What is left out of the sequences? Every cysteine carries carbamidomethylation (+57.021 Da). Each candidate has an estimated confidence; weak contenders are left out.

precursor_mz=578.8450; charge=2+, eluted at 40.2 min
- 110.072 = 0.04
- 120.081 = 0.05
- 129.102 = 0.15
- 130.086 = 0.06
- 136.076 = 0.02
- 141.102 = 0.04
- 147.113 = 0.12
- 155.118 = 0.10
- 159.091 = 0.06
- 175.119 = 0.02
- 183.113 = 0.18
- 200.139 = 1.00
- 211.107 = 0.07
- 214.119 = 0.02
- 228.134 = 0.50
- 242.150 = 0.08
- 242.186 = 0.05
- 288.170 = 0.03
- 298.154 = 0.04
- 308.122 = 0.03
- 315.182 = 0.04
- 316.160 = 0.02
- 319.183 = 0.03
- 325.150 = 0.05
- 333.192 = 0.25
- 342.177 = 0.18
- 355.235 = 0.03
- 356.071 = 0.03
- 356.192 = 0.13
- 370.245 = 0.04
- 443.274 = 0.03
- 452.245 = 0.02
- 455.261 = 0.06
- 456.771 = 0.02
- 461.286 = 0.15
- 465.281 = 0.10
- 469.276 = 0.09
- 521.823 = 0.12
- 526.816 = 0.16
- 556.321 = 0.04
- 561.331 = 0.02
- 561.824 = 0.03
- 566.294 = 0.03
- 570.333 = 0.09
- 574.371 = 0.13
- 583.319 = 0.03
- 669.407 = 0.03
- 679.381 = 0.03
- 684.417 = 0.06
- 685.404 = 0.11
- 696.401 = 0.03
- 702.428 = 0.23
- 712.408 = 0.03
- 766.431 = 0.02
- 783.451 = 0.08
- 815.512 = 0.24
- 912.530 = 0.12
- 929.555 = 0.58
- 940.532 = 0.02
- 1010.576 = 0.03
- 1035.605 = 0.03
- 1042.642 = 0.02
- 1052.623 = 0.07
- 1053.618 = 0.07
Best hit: NLNIQLKWK
P(correct): 99%
Mods: none | Formula: C54H89N15O13 | Monoisotopic mass: 1155.6764 Da | Protein's organism: Homo sapiens | Neutral mass: 1155.675 Da
Ions assigned: 147.113 = y1, 333.192 = y2, 461.286 = y3, 574.371 = y4, 702.428 = y5, 815.512 = y6, 929.555 = y7, 465.281 = y7 2+, 1042.642 = y8, 521.823 = y8 2+, 228.134 = b2, 342.177 = b3, 455.261 = b4, 583.319 = b5, 696.401 = b6, 1010.576 = b8, 129.102 = y1-H2O, 130.086 = y1-NH3, 315.182 = y2-H2O, 443.274 = y3-H2O, 685.404 = y5-NH3, 912.530 = y7-NH3, 456.771 = y7-NH3 2+, 211.107 = b2-NH3, 325.150 = b3-NH3, 566.294 = b5-NH3, 679.381 = b6-NH3, 200.139 = a2, 570.333 = precursor-NH3 2+, 242.150 = IQ internal, 242.186 = LK internal, 355.235 = IQL internal, 356.192 = NIQ internal, 370.245 = QLK internal, 469.276 = LNIQ internal, 556.321 = QLKW internal, 159.091 = immonium W

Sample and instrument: The sample was prepared from Homo sapiens. Digestion protease: trypsin. The peptide ions were fragmented by HCD.